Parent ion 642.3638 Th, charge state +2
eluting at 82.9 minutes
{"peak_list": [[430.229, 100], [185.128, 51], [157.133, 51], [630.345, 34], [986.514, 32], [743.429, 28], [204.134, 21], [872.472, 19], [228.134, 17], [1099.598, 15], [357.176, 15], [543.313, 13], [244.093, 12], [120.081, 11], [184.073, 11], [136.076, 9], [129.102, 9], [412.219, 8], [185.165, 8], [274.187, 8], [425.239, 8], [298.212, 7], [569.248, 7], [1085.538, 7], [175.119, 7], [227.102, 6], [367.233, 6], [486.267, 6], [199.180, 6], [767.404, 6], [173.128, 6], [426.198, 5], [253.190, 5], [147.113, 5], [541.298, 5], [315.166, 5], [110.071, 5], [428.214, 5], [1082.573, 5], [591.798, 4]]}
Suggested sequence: ALLNELSLPEGK - very high, 99%
Precursor error: -0.2 ppm
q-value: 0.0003
Marked peaks: 430.229 y4, 185.128 b2, 157.133 a2, 630.345 y6, 986.514 y9, 743.429 y7, 204.134 y2, 872.472 y8, 228.134 internal LN, 1099.598 y10, 357.176 internal LNE, 543.313 y5, 244.093 internal NE, 129.102 y1-H2O, 412.219 y4-H2O, 298.212 b3, 227.102 internal PE, 147.113 y1, 541.298 b5, 315.166 y3-H2O, 1082.573 y10-NH3

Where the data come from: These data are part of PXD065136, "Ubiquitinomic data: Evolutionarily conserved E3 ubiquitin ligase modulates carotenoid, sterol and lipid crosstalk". The sample was sourced from Phaffia rhodozyma. Digestion was done with trypsin. Instrument = Q Exactive HF-X; fragmentation = HCD.